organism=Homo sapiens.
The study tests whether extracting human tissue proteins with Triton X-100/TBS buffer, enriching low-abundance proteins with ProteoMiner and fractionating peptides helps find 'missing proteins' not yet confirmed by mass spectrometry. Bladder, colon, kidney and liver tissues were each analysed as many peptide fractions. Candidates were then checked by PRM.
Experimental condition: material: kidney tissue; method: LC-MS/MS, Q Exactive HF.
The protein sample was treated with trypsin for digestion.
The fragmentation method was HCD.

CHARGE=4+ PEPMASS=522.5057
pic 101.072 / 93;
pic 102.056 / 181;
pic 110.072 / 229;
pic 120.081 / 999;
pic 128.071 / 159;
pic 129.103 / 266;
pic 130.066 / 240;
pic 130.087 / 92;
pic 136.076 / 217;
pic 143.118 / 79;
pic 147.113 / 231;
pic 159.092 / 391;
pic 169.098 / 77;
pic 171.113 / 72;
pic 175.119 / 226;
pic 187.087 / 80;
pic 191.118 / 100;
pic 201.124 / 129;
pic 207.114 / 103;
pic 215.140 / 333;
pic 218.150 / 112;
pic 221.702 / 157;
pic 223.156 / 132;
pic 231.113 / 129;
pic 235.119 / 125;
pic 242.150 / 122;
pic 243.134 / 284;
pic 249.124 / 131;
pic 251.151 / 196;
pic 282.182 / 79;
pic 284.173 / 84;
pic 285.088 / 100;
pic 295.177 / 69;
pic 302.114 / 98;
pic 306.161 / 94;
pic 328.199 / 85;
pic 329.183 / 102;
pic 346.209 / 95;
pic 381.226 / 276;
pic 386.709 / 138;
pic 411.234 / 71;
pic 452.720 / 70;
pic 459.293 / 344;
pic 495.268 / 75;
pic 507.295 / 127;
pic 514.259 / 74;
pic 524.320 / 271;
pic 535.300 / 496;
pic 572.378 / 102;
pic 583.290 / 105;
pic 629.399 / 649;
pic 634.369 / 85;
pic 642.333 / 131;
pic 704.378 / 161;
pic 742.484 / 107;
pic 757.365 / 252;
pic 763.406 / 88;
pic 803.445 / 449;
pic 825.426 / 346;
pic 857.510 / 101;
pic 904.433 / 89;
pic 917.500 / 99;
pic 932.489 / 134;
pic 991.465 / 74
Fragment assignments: 147.113: y1, 284.173: y2, 381.226: y3, 191.118: y3 2+, 495.268: y4, 642.333: y5, 757.365: y6, 904.433: y7, 452.720: y7 2+, 991.465: y8, 251.151: b2, 535.300: b5, 634.369: b6, 763.406: b7, 129.103: y1-H2O, 130.087: y1-NH3, 583.290: b11-H2O 2+, 223.156: a2, 102.056: Imm-E, 110.072: Imm-H, 120.081: Imm-F
ID: HLLNGVEFADSFN[+0.9840]FNPHK
Conf.: secure
PTMs: deamidation on N13; Chemical formula: C96H135N25O28; Calculated monoisotopic mass: 2085.9908 Da; Precursor error: +1.4 ppm; Intensity explained: 37%; Backbone bonds with an ion: 12 of 17; Protein: Aromatic-L-amino-acid decarboxylase (DDC, P20711); Position in protein: 286-303; Taxon: Homo sapiens; Stretches of unproven order: H1-L2, L3-G5, F8-D10